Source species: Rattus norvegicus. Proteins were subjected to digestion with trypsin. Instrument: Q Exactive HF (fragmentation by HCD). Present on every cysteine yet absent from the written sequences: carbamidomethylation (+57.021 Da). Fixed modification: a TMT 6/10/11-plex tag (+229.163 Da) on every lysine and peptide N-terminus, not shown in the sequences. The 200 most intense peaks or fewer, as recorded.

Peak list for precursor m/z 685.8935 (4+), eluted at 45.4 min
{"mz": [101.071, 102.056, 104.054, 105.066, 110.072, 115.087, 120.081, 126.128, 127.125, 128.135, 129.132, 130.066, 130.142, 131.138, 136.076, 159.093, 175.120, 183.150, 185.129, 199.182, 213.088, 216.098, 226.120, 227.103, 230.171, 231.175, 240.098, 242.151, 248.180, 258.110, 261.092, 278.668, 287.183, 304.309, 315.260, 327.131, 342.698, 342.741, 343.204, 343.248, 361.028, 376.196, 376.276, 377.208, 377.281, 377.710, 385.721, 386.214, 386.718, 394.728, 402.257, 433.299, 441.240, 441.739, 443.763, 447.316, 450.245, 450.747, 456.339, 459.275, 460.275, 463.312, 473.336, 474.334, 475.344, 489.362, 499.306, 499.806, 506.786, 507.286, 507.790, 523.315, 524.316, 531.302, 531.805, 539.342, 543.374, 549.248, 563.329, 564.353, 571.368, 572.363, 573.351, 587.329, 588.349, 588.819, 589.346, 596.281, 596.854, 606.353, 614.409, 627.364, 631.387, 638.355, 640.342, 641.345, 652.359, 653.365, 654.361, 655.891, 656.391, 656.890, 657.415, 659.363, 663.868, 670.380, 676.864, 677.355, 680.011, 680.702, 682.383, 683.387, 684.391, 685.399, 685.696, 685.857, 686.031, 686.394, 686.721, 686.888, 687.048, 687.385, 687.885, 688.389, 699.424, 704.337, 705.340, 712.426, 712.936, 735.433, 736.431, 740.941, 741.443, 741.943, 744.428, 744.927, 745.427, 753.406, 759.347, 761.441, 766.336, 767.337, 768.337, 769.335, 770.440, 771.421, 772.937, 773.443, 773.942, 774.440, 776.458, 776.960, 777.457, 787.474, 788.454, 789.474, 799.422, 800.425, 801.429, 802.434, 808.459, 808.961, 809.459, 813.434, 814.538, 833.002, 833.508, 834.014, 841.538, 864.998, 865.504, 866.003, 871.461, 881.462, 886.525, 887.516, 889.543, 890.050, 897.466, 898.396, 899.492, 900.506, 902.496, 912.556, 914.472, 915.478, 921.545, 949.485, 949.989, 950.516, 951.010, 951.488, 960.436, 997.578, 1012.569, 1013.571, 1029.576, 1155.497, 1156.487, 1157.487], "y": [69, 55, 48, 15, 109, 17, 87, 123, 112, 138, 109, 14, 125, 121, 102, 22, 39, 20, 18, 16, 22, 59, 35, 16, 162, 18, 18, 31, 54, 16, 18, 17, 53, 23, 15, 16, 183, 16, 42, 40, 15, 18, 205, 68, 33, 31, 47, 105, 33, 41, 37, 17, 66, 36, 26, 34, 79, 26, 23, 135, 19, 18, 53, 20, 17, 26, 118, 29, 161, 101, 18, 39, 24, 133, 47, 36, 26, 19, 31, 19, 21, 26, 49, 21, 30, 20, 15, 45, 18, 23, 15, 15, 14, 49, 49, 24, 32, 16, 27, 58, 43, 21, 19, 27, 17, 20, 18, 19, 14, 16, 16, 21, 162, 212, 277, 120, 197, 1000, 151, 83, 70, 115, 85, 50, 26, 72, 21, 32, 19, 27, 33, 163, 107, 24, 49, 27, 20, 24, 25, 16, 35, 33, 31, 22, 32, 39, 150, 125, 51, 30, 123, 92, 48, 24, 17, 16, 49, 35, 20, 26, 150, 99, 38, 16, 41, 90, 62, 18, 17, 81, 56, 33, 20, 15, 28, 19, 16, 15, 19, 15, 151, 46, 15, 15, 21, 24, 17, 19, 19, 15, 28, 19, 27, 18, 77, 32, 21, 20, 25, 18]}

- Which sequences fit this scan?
  1. TAGPQSQLLAGIVVDKPPSTM[Oxidation]R	confident, 99%

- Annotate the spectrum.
  - 101.071: imm. Q
- 104.054: imm. M
- 126.128: tag reporter
- 127.125: tag reporter
- 128.135: tag reporter
- 129.132: tag reporter
- 130.142: tag reporter
- 131.138: tag reporter
- 175.120: y1
- 226.120: internal AGP
- 230.171: cleaved tag
- 231.175: cleaved tag M+1
- 242.151: internal LAG
- 402.257: b2
- 459.275: b3
- 460.275: b3 M+1
- 499.306: y7-CH4SO++
- 499.806: y7-CH4SO++ M+1
- 531.302: y7++
- 531.805: y7++ M+1
- 572.363: internal VDK
- 588.819: y8++
- 606.353: y9-CH4SO++
- 638.355: y9++
- 640.342: y6-CH4SO
- 641.345: y6-CH4SO M+1
- 704.337: y6
- 705.340: y6 M+1
- 712.426: y11-CH4SO++
- 735.433: y11-H2O++
- 740.941: y12-CH4SO++
- 741.443: y12-CH4SO++ M+1
- 741.943: y12-CH4SO++ M+2
- 744.428: y11++
- 744.927: y11++ M+1
- 745.427: y11++ M+2
- 753.406: b6-H2O
- 761.441: y19+++
- 771.421: b6
- 772.937: y12++
- 773.443: y12++ M+1
- 773.942: y12++ M+2
- 774.440: y12++ M+3
- 776.458: y13-CH4SO++
- 776.960: y13-CH4SO++ M+1
- 777.457: y13-CH4SO++ M+2
- 808.459: y13++
- 808.961: y13++ M+1
- 809.459: y13++ M+2
- 833.002: y14-CH4SO++
- 833.508: y14-CH4SO++ M+1
- 834.014: y14-CH4SO++ M+2
- 864.998: y14++
- 865.504: y14++ M+1
- 866.003: y14++ M+2
- 881.462: b7-H2O
- 889.543: y15-CH4SO++
- 890.050: y15-CH4SO++ M+1
- 899.492: b7
- 921.545: y15++
- 1012.569: b8
- 1013.571: b8 M+1

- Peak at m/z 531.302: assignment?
  mz=531.302; ion=y7++; description=the last 7 residues (KPPSTMR), charge 2+

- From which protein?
  Gamma-adducin (Add3, Q62847), residues 518 to 539.

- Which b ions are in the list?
  b2, b3, b6, b7 and b8.